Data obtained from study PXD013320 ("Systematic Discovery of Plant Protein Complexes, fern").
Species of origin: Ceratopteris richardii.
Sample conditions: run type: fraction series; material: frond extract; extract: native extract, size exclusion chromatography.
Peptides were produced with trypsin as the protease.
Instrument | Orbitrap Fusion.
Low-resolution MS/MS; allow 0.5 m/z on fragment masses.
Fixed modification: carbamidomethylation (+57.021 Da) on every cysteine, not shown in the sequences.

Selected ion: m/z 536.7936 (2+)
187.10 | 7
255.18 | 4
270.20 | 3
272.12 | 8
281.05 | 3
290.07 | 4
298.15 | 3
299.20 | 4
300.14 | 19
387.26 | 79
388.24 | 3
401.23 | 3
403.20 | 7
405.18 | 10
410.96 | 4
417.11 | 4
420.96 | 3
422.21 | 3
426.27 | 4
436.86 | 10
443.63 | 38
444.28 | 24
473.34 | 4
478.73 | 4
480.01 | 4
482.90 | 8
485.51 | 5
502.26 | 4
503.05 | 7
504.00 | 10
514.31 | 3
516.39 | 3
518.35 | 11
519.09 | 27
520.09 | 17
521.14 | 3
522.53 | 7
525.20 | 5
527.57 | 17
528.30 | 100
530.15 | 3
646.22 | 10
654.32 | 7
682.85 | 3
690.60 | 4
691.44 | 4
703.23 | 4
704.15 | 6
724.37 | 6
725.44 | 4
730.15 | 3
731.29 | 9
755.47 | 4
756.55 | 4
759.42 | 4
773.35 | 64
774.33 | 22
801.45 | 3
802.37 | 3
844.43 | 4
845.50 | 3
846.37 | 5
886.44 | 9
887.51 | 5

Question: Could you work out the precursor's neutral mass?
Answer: It is 1071.573 Da, since (m/z − 1.00728) × 2 gives that value.

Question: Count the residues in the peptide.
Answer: Residues: 9.

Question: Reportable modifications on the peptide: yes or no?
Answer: Nope.

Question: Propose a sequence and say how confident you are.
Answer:
1) SVLPQFEPR [95%]

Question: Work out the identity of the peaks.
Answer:
m/z 187.10: b2+
m/z 255.18: y2-NH3+
m/z 300.14: b3+
m/z 387.26: y6++
m/z 401.23: y3+
m/z 443.63: y7++
m/z 525.20: b5+
m/z 527.57: prec-H2O++
m/z 530.15: y4-H2O+
m/z 654.32: b6-H2O+
m/z 773.35: y6+
m/z 774.33: y6+ 13C
m/z 801.45: b7+
m/z 886.44: y7+
m/z 887.51: y7+ 13C